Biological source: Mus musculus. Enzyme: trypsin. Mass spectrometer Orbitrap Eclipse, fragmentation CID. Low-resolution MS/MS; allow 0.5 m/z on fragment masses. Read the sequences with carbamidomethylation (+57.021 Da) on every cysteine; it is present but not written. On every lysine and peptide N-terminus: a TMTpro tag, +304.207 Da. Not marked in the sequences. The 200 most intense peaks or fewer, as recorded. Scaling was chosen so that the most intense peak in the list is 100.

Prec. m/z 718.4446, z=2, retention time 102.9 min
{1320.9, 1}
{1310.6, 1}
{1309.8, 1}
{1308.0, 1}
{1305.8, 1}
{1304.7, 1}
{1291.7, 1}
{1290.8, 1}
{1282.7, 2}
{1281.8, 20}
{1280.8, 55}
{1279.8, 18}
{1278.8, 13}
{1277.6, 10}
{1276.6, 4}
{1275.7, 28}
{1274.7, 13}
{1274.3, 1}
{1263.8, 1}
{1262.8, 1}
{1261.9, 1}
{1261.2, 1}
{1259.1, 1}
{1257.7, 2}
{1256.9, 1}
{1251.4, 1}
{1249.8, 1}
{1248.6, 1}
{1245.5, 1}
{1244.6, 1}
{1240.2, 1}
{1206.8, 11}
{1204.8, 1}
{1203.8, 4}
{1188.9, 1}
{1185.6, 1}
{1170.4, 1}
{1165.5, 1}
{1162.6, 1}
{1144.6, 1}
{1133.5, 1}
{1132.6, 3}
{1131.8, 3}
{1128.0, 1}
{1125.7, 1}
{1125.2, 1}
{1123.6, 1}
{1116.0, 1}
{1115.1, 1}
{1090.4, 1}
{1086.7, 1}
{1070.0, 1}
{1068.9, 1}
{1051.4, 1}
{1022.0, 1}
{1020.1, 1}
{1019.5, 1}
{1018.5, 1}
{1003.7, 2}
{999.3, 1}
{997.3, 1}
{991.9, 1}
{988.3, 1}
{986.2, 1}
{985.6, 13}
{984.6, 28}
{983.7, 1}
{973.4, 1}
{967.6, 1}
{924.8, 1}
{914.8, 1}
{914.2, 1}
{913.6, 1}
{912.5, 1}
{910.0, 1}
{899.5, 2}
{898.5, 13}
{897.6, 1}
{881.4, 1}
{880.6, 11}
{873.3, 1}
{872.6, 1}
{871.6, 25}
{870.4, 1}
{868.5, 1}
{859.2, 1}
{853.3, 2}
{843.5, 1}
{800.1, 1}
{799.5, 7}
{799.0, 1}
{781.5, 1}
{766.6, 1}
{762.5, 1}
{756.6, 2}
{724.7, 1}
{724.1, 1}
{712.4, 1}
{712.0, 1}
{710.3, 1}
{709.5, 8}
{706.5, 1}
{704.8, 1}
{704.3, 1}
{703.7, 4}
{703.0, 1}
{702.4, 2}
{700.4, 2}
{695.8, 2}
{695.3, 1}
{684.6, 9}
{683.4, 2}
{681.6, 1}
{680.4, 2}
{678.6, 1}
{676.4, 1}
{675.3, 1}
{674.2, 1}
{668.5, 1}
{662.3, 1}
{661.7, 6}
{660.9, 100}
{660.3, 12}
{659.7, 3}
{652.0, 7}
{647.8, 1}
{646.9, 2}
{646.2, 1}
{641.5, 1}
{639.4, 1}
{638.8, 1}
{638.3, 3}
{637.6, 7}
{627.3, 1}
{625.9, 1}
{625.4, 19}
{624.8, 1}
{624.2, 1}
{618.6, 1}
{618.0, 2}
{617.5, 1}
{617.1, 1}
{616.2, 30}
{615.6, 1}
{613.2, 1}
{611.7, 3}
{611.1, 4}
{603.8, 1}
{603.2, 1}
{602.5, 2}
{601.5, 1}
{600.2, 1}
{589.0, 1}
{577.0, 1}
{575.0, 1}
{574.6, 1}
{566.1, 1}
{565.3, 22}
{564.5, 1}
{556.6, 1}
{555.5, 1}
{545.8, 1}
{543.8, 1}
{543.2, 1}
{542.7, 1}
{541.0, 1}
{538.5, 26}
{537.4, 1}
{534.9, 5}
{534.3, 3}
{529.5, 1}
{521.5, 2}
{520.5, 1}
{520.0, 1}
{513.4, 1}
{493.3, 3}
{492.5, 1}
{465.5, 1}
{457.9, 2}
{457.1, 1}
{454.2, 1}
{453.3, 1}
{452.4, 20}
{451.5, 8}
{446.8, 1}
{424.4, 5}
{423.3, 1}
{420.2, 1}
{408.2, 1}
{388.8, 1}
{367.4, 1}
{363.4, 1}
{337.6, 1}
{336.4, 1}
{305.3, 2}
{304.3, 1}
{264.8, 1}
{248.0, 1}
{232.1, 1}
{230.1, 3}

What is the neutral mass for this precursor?
The calculation (m/z − 1.00728) × 2 returns 1434.875 Da.

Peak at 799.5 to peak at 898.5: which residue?
The gap is 99.0, which matches valine (V), residue mass 99.1.

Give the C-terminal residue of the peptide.
Lysine, i.e. K.

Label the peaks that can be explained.
y1	451.5
y2	538.5
y3	637.6
y5	871.6
y6	984.6
b1	452.4
b2	565.3
b4	799.5
b5	898.5
b5-H2O	880.6
a1	424.4
a3	684.6
prec-H2O^2	709.5
b1 M+1	453.3
y5 M+1	872.6
b5 M+1	899.5

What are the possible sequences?
#1 FLFSVSK (98%)